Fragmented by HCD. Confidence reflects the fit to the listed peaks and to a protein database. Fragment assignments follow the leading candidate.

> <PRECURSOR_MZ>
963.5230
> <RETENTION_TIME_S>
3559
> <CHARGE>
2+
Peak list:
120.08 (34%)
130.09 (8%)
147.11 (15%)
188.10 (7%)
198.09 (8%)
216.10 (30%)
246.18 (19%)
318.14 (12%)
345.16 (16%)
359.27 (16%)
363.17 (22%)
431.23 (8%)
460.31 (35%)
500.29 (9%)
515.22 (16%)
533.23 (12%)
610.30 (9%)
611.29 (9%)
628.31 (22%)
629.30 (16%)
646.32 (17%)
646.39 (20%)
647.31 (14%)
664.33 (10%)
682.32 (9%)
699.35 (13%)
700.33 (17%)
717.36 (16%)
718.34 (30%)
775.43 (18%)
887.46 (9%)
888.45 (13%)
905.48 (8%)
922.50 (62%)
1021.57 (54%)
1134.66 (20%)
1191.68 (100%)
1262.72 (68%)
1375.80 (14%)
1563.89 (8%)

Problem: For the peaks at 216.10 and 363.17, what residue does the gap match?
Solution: A difference of 147.07 is observed; it matches phenylalanine (F), residue mass 147.07.

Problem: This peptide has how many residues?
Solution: It contains 17 residues.

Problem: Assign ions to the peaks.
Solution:
147.11 y1
246.18 y2
359.27 y3
460.31 y4
646.39 y5
775.43 y6
922.50 y7
1021.57 y8
1134.66 y9
1191.68 y10
1262.72 y11
1375.80 y12
1563.89 y14
216.10 b2
363.17 b3
664.33 b6
905.48 b9
130.09 y1-NH3
198.09 b2-H2O
345.16 b3-H2O
533.23 b5-H2O
646.32 b6-H2O
647.31 b6-NH3
717.36 b7-H2O
718.34 b7-NH3
887.46 b9-H2O
888.45 b9-NH3
188.10 a2
500.29 int WTIV
120.08 imm(F)

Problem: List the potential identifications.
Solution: NTFSTLAGLVFEWTIVK
Estimated confidence: 99%
Lower-ranked matches: none close

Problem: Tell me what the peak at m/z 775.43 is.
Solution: What appears at m/z 775.43 is y6, namely the last 6 residues (EWTIVK), charge 1+.

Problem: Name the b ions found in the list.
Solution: b2, b3, b6 and b9.

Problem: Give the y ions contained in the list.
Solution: y1, y2, y3, y4, y5, y6, y7, y8, y9, y10, y11, y12 and y14.

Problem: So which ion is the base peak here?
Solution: Identity of m/z 1191.68: y10 - the last 10 residues (GLVFEWTIVK), charge 1+.